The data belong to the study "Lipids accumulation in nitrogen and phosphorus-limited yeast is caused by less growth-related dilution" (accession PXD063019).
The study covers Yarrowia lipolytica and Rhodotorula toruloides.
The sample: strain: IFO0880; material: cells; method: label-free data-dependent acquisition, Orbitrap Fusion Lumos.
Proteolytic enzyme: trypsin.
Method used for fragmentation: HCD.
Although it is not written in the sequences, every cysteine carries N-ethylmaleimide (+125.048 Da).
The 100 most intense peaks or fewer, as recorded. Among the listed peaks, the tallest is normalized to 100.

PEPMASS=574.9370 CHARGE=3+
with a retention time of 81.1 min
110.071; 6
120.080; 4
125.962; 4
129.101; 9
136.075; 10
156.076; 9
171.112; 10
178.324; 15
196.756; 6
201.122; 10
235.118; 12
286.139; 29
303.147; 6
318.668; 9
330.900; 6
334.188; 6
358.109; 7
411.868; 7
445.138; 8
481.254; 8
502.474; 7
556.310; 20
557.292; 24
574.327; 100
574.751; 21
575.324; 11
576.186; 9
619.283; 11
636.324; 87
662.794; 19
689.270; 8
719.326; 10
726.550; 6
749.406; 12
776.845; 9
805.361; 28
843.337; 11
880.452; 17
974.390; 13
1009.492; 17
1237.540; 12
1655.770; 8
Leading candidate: IGDLSCEMIPHVFH
Est. probability: 99%
Mods: only the fixed ones
Matched intensity: 57%
Bonds covered: 11 of 13
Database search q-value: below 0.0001
Observed mass: 1721.789 Da
Specificity: one end was not made by the enzyme
Stretches of unproven order: P10-V12
Annotated peaks:
636.324,y5
286.139,b3
805.361,y13²⁺
662.794,y10²⁺
880.452,y7
1009.492,y8
974.390,b8
235.118,internal-PH
1237.540,y9
749.406,y6
843.337,b7
619.283,y9²⁺
719.326,y11²⁺
201.122,internal-LS
171.112,b2
776.845,y12²⁺
156.076,y1
318.668,y5²⁺
481.254,internal-PHVF
445.138,internal-SCE
303.147,y2
334.188,internal-PHV
110.071,imm H
120.080,imm F